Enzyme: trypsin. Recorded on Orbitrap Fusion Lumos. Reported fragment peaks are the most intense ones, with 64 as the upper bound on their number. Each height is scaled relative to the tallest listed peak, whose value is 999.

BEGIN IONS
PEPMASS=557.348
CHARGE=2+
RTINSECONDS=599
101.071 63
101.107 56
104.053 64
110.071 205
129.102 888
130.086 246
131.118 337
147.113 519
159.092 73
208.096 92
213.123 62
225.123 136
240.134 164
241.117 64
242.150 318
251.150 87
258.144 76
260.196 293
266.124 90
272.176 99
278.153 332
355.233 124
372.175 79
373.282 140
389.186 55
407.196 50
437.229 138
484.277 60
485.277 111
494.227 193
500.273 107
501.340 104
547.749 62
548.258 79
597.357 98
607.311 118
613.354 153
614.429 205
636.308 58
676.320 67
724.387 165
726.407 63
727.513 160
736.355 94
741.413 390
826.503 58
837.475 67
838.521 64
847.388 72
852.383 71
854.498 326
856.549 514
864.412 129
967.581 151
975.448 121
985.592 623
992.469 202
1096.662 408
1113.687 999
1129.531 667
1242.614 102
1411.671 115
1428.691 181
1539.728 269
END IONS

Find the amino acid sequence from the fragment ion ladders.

At charge 2+, a precursor m/z of 557.348 gives a neutral mass of 1112.681 Da.

The y ions, taken from the C-terminus, build up from water plus a proton (19.018):
y1 147.113: +128.095 = K
y2 260.196: +113.083 = L/I
y3 373.282: +113.086 = L/I
y4 501.340: +128.058 = Q
y5 614.429: +113.089 = L/I
y6 727.513: +113.084 = L/I
y7 856.549: +129.036 = E
y8 985.592: +129.043 = E
Whole peptide (MH+) minus the last y ion: 128.10 = K

Starting from a proton (1.007), the b series reads from the N-terminus:
b2 258.144: +257.137 = a gap that could be E + K, or R + T
b4 500.273: +242.129 = a gap that could be E + L/I, or K + N
b5 613.354: +113.081 = L/I
b6 741.413: +128.059 = Q
b7 854.498: +113.085 = L/I
b8 967.581: +113.083 = L/I
MH+ less water exceeds the last b ion by 128.10, corresponding to K

Peptide matched to the spectrum: KEEILQILK, computed mass 1112.681 Da. The masses do not tell L from I, so that choice is not read from the ladders.

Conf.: 0.99
What each peak is: 101.07 is Q immonium; 101.11 is a1; 129.10 is y1-H2O; 130.09 is y1-NH3; 147.11 is y1; 240.13 is b2-H2O; 241.12 is b2-NH3; 258.14 is b2; 260.20 is y2; 355.23 is int(ILQ); 372.18 is int(EEI); 373.28 is y3; 484.28 is int(EILQ); 500.27 is b4; 501.34 is y4; 613.35 is b5; 614.43 is y5; 724.39 is b6-NH3; 727.51 is y6; 741.41 is b6; 826.50 is a7; 837.48 is b7-NH3; 854.50 is b7; 856.55 is y7; 967.58 is b8; 985.59 is y8; 1113.69 is precursor